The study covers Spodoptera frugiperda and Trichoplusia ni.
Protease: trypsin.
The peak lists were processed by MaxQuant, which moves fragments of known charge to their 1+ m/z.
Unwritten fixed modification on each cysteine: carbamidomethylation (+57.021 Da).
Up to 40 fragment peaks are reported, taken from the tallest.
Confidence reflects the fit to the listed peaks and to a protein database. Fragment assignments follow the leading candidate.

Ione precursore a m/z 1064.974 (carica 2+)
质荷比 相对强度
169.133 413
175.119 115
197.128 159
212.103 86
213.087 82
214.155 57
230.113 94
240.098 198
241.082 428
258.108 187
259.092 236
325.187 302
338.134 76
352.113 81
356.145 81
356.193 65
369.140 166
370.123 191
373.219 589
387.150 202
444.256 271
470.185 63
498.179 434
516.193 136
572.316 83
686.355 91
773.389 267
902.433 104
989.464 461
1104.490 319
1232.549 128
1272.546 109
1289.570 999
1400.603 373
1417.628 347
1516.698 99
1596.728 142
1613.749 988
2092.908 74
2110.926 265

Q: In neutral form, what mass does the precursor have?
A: That works out to 2127.933 Da: (m/z − 1.00728) × 2.

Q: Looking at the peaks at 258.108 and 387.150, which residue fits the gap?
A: For a gap of 129.042, the match is glutamate (E), with residue mass 129.043.

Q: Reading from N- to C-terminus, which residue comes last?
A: Arginine [R].

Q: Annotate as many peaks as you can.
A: 175.119 [y(1) +R]; 373.219 [y(3) +PT]; 444.256 [y(4) +A]; 572.316 [y(5) +Q]; 686.355 [y(6) +N]; 773.389 [y(7) +S]; 902.433 [y(8) +E]; 989.464 [y(9) +S]; 1104.490 [y(10) +D]; 1232.549 [y(11) +Q]; 1289.570 [y(12) +G]; 1417.628 [y(13) +Q]; 1516.698 [y(14) +V]; 1613.749 [y(15) +P]; 258.108 [b(2) +QE]; 387.150 [b(3) +E]; 516.193 [b(4) +E]; 356.193 [y(3)-NH3]; 1272.546 [y(12)-NH3]; 1400.603 [y(13)-NH3]; 1596.728 [y(15)-NH3]; 240.098 [b(2)-H2O]; 241.082 [b(2)-NH3]; 369.140 [b(3)-H2O]; 370.123 [b(3)-NH3]; 498.179 [b(4)-H2O]; 230.113 [a(2)]; 169.133 [int. PV-CO]; 197.128 [int. PV]; 259.092 [int. EE]; 325.187 [int. PVQ]; 338.134 [int. EEP-H2O]; 356.145 [int. EEP]

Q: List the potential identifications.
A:
  QEEEPVQGQDSESNQAPTR (very strong, 99%)

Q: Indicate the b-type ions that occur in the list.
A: b2, b3 and b4.

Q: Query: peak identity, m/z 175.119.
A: Peak at m/z 175.119, assigned y(1): the last residue (R), charge 1+.